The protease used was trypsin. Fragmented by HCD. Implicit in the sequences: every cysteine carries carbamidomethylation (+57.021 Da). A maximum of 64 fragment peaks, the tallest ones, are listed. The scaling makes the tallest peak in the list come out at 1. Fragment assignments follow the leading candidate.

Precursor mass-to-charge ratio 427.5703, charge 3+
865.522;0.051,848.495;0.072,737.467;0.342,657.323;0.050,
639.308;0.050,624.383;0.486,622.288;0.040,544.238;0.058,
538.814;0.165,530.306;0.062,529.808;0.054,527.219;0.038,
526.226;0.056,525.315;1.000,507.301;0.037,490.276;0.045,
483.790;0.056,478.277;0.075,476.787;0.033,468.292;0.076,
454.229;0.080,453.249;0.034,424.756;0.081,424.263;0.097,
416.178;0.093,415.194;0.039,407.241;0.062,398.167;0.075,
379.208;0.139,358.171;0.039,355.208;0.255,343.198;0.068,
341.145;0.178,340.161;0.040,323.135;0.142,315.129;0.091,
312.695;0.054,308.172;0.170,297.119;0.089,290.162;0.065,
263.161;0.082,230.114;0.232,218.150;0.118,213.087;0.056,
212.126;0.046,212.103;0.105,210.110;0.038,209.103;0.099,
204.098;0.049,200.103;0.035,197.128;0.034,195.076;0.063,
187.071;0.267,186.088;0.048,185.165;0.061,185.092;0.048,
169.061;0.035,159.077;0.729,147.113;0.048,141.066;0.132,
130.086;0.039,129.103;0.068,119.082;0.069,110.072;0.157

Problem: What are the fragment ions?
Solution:
147.113	y1 +K
218.150	y2 +A
355.208	y3 +H
468.292	y4 +L
525.315	y5 +G
263.161	y5^2
624.383	y6 +V
312.695	y6^2
737.467	y7 +L
865.522	y8 +Q
483.790	y9^2 +T
187.071	b2 +DA
315.129	b3 +Q
416.178	b4 +T
544.238	b5 +Q
657.323	b6 +L
129.103	y1-H2O
130.086	y1-NH3
848.495	y8-NH3
424.756	y8-NH3^2
538.814	y10-H2O^2
169.061	b2-H2O
297.119	b3-H2O
398.167	b4-H2O
526.226	b5-H2O
639.308	b6-H2O
159.077	a2
200.103	internal-AQ
209.103	internal-HA
212.103	internal-QT-H2O
230.114	internal-QT
308.172	internal-GLH
340.161	internal-QTQ-H2O
343.198	internal-TQL
358.171	internal-QTQ
379.208	internal-GLHA
407.241	internal-VGLH
110.072	immonium H

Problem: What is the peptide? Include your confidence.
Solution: {"DAQTQLVGLHAK": 0.99}